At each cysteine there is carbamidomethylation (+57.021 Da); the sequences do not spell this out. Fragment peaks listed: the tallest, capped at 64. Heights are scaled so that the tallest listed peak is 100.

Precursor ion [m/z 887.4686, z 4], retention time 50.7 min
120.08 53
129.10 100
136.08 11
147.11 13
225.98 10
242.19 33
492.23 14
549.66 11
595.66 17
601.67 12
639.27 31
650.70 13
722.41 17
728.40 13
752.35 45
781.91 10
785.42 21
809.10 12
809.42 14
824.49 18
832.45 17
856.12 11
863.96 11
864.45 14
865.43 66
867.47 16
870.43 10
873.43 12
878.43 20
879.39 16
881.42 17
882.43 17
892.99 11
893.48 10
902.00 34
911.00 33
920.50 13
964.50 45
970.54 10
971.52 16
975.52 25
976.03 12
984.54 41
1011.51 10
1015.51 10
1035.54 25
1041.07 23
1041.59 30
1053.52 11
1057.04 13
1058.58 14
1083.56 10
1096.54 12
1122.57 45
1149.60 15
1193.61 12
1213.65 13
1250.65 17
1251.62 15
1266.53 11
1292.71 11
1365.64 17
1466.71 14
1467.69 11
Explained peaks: 129.10 y1-H2O, 865.43 y7, 120.08 imm F, 752.35 y6, 1122.57 y10, 964.50 y8, 984.54 b19++, 902.00 b18-H2O++, 242.19 b2, 911.00 b18++, 639.27 y5, 975.52 b19-H2O++, 1035.54 y9, 1041.07 b20++, 785.42 b23+++, 1365.64 y13, 1250.65 y12, 1466.71 y14, 492.23 y4, 1058.58 y10-CH4SO, 147.11 y1, 1193.61 y11, 976.03 b19-NH3++, 809.10 b24+++, 549.66 b16+++
Peptide: LKPAFIKPHGTVTAANSSFLTDGASAVLIM[Oxidation]SEEK [high, 90%]
PTMs: oxidation on M30; Calculated mass: 3545.8440 Da; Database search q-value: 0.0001; Neutral mass: 3545.845 Da; Residues the ladder does not order: L1-K2, P3-N16, S31-E33

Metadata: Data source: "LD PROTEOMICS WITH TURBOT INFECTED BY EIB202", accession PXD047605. Species sampled: Scophthalmus maximus. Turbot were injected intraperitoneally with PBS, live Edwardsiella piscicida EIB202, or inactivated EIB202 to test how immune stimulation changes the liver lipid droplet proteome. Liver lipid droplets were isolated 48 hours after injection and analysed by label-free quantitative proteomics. Sample details: material: liver lipid droplets; time: 48 hours post-injection; treatment: PBS injection (control). The peptides come from proteins digested with trypsin. MS2 spectra: HCD, acquired on Q Exactive HF.